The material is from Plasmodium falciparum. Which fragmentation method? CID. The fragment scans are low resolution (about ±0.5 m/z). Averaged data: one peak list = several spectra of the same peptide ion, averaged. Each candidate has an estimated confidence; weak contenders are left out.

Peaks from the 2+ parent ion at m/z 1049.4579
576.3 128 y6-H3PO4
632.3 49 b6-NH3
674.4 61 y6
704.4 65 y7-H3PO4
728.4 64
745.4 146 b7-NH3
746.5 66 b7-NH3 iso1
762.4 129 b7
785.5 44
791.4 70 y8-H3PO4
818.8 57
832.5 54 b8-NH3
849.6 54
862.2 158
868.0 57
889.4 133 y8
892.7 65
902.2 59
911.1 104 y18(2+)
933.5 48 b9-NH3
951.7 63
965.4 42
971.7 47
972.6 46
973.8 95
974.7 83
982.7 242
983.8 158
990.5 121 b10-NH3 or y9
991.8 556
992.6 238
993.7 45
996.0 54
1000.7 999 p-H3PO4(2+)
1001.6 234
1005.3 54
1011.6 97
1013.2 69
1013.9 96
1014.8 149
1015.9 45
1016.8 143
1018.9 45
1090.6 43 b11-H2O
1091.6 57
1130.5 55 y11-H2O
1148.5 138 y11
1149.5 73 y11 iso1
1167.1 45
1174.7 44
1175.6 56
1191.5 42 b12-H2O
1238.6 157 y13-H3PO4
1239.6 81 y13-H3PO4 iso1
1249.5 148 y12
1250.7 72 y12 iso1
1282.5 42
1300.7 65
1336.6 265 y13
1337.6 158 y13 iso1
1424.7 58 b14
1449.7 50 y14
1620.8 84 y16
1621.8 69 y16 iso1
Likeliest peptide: NYSLGNLSTGTTSQGSTS[+79.9663]SR (confidence 0.30); else NYSLGNLSTGTTSQGSTSS[+79.9663]R (confidence 0.30); else NYSLGNLSTGTTSQGS[+79.9663]TSSR (confidence 0.25); else NYSLGNLSTGTTSQGST[+79.9663]SSR (confidence 0.15)
Localization is not certain.